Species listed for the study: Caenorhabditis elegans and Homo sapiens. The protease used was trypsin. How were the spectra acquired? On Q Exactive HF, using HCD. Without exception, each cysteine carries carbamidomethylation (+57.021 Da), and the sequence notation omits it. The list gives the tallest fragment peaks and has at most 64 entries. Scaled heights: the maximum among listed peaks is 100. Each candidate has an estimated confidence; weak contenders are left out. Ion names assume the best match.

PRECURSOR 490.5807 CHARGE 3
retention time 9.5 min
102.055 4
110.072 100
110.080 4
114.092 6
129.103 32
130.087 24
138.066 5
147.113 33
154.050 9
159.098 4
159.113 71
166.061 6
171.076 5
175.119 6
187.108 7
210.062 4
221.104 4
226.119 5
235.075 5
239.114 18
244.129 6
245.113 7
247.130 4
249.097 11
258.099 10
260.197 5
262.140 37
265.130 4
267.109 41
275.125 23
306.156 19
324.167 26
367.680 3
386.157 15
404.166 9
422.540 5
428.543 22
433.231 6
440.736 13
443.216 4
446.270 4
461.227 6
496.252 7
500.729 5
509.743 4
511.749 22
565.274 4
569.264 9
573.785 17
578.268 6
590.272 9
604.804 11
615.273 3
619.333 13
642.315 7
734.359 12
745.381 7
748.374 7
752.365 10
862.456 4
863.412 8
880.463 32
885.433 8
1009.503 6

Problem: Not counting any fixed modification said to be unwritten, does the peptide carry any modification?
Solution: No, nothing to report.

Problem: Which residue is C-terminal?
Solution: Lysine, symbol K.

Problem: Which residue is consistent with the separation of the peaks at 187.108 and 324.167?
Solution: Taking the difference yields 137.059, in agreement with histidine (H), residue mass 137.059.

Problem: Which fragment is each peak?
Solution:
| m/z | ion |
|---|---|
| 147.11 | y1 +K |
| 262.14 | y2 +D |
| 880.46 | y7 |
| 440.74 | y7^2 |
| 1009.50 | y8 +E |
| 573.79 | y9^2 +H |
| 642.32 | y10^2 +H |
| 428.54 | y10^3 |
| 187.11 | b2 +SV |
| 324.17 | b3 +H |
| 461.23 | b4 +H |
| 590.27 | b5 +E |
| 604.80 | b10^2 |
| 129.10 | y1-H2O |
| 130.09 | y1-NH3 |
| 244.13 | y2-H2O |
| 245.11 | y2-NH3 |
| 862.46 | y7-H2O |
| 496.25 | y8-H2O^2 |
| 565.27 | y9-NH3^2 |
| 306.16 | b3-H2O |
| 443.22 | b4-H2O |
| 159.11 | a2 |
| 433.23 | a4 |
| 239.11 | int(HE-CO) |
| 247.13 | int(HH-CO) |
| 249.10 | int(HE-H2O) |
| 267.11 | int(HE) |
| 275.13 | int(HH) |
| 386.16 | int(HHE-H2O) |
| 404.17 | int(HHE) |
| 619.33 | int(PHRLD) |
| 734.36 | int(PHRLDD) |
| 102.06 | imm(E) |
| 110.07 | imm(H) |

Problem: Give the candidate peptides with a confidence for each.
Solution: SVHHEPHRLDDK
Estimated probability: 99%
Competing matches: nothing close